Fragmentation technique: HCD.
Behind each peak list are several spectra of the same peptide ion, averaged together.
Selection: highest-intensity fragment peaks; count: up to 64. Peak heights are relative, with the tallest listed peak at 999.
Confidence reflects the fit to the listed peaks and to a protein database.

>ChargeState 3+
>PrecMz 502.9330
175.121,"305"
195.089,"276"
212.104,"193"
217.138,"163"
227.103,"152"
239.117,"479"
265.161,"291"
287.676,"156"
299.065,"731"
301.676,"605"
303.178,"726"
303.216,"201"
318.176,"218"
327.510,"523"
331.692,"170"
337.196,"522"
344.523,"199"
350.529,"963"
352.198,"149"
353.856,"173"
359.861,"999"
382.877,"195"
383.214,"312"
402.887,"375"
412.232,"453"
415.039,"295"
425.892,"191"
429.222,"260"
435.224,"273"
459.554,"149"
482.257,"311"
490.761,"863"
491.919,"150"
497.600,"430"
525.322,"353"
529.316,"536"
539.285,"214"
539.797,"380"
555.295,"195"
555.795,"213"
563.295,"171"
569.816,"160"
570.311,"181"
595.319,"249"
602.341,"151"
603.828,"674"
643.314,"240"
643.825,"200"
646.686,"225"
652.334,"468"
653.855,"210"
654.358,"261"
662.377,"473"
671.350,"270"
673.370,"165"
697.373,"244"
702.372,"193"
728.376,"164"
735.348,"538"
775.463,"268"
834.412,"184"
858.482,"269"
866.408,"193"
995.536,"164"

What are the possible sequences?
{"THLLHAVGN[Deamidated]GIM[Oxidation]AR": "99%"}

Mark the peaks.
y1 at 175.121; b2 at 239.117; b5^2 at 301.676; b6^2 at 337.196; b3 at 352.198; y5 at 563.295; b5 at 602.341; y7-CH4SO at 671.350; b6 at 673.370; y7 at 735.348; y8 at 834.412

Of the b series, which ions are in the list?
b2, b3, b5 and b6.

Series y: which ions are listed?
y1, y5, y7 and y8.